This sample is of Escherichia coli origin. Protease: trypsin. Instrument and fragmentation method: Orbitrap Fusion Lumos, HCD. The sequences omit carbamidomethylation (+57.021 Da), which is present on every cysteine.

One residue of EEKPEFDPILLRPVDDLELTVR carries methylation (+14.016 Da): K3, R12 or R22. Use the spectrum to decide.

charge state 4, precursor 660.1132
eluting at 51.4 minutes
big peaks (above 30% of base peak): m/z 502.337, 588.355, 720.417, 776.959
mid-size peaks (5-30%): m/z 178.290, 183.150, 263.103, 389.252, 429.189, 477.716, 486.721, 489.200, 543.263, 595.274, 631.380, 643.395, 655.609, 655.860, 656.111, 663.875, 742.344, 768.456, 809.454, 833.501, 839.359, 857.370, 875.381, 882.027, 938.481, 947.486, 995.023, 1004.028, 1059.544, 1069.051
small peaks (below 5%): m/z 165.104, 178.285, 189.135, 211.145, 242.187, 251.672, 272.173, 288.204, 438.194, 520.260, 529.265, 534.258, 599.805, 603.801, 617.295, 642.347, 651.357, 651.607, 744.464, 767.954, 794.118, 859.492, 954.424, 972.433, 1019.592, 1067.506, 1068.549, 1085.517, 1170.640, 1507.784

The ion evidence from y3 at 389.252, y4 at 502.337 and y5 at 631.380 matches a modified R22 and not a modification on R12. The evidence from y4 at 502.337, y12++ at 720.417 and y13++ at 776.959 fits R22 and not K3. R22 is the site: EEKPEFDPILLRPVDDLELTVR(me).

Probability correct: 0.90
Peak identities:
- 189.135: y1
- 288.204: y2
- 389.252: y3
- 502.337: y4
- 251.672: y4++
- 631.380: y5
- 744.464: y6
- 859.492: y7
- 1170.640: y10
- 663.875: y11++
- 720.417: y12++
- 776.959: y13++
- 833.501: y14++
- 882.027: y15++
- 588.355: y15+++
- 875.381: b7
- 438.194: b7++
- 972.433: b8
- 486.721: b8++
- 1085.517: b9
- 543.263: b9++
- 599.805: b10++
- 947.486: b16++
- 1004.028: b17++
- 1068.549: b18++
- 767.954: y13-H2O++
- 595.274: b5-H2O
- 742.344: b6-H2O
- 857.370: b7-H2O
- 429.189: b7-H2O++
- 954.424: b8-H2O
- 477.716: b8-H2O++
- 1067.506: b9-H2O
- 534.258: b9-H2O++
- 938.481: b16-H2O++
- 995.023: b17-H2O++
- 1059.544: b18-H2O++
- 655.609: parent-H2O++++
- 655.860: parent-NH3++++
- 183.150: internal-PI-CO
- 211.145: internal-PI
- 263.103: internal-FD
- 489.200: internal-PEFD
- 656.111: parent-NH3++++ isotope
- 768.456: y13-H2O++ isotope
- 1069.051: b18++ isotope